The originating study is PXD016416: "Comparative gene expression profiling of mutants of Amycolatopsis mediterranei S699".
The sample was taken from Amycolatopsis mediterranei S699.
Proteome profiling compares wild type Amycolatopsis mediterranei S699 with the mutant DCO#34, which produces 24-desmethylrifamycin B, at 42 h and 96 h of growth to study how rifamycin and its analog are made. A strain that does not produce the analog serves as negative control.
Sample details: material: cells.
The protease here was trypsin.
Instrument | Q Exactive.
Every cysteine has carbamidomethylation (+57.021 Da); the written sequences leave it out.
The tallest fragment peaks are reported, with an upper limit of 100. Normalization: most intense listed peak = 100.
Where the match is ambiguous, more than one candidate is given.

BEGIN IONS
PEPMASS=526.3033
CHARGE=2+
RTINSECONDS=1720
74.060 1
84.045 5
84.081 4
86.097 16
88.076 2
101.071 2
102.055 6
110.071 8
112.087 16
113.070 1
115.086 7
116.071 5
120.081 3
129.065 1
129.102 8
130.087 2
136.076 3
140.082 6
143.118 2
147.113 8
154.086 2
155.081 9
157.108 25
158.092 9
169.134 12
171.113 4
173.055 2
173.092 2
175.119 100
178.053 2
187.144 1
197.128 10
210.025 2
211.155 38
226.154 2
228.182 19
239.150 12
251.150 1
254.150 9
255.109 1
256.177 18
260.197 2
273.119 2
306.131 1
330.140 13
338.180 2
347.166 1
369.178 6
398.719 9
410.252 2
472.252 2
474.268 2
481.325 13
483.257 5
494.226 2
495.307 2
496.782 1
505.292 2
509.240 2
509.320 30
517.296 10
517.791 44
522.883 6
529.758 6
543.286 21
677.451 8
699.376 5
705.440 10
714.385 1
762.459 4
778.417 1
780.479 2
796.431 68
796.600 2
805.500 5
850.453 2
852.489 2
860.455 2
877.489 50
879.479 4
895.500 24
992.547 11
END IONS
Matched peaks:
  175.119 y1
  347.166 y3
  543.286 y5
  699.376 y7
  796.431 y8
  398.719 y8++
  895.500 y9
  256.177 b2
  410.252 b4
  509.320 b5
  705.440 b7
  762.459 b8
  877.489 b9
  157.108 y1-H2O
  158.092 y1-NH3
  273.119 y2-NH3
  330.140 y3-NH3
  778.417 y8-H2O
  239.150 b2-NH3
  860.455 b9-NH3
  228.182 a2
  481.325 a5
  517.296 parent-H2O++
  517.791 parent-NH3++
  155.081 int PG
  169.134 int VP-CO
  173.055 int GD
  197.128 int VP
  254.150 int VPG
  369.178 int PVGD
  112.087 immonium R-NH3
Candidate: RVPGVPVGDR (99%)
Chemical formula: C45H78N16O13
Theoretical neutral mass: 1050.5934 Da
Source protein: Dihydrolipoamide dehydrogenase (RAM_10650, A0A9R0U7K6)
Location: 58-67
Protein's organism: Amycolatopsis mediterranei